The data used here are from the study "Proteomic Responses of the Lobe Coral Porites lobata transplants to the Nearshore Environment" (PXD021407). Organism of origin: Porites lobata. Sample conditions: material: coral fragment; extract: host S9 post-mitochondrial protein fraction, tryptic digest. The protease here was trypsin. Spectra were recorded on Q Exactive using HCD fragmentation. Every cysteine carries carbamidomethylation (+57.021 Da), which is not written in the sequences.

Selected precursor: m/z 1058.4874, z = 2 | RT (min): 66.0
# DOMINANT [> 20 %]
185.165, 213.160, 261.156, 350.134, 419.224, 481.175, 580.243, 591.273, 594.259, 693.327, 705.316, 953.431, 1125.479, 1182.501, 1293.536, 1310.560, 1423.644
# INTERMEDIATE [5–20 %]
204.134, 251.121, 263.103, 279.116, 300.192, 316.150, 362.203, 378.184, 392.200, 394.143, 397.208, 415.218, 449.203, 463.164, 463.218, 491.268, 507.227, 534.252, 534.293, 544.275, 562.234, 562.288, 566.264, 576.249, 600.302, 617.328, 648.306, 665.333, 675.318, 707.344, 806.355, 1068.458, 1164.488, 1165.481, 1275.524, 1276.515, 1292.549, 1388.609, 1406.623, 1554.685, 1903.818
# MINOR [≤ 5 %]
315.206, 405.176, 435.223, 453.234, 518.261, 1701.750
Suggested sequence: VISDFMIQGGDFTNGDGTGGK
ID confidence: firm, 99%
Next best: none found
PTMs: none
Calculated mass: 2114.9579 Da
Precursor error: +1.1 ppm
Protein match: peptidylprolyl isomerase (PLOB_00037166, A0ABN8S6R6)
Position in protein: 79-99
Residues whose order the peaks leave open: V1-I2, F12-T13, G20-K21
Annotation: 185.165 a2, 204.134 y2, 213.160 b2, 251.121 internal FM-CO, 261.156 y3, 263.103 internal DF, 279.116 internal FM, 300.192 b3, 316.150 internal ISD, 350.134 internal SDF, 362.203 y4, 392.200 internal FMI, 394.143 internal DFM, 397.208 b4-H2O, 415.218 b4, 419.224 y5, 463.218 internal ISDF, 481.175 internal SDFM, 507.227 internal DFMI, 534.252 y6, 534.293 a5, 544.275 b5-H2O, 562.288 b5, 591.273 y7, 665.333 a6, 675.318 b6-H2O, 693.327 b6, 705.316 y8, 953.431 y10, 1068.458 y11, 1125.479 y12, 1164.488 y13-H2O, 1165.481 y13-NH3, 1182.501 y13, 1292.549 y14-H2O, 1293.536 y14-NH3, 1310.560 y14, 1406.623 y15-NH3, 1423.644 y15, 1554.685 y16, 1701.750 y17, 1903.818 y19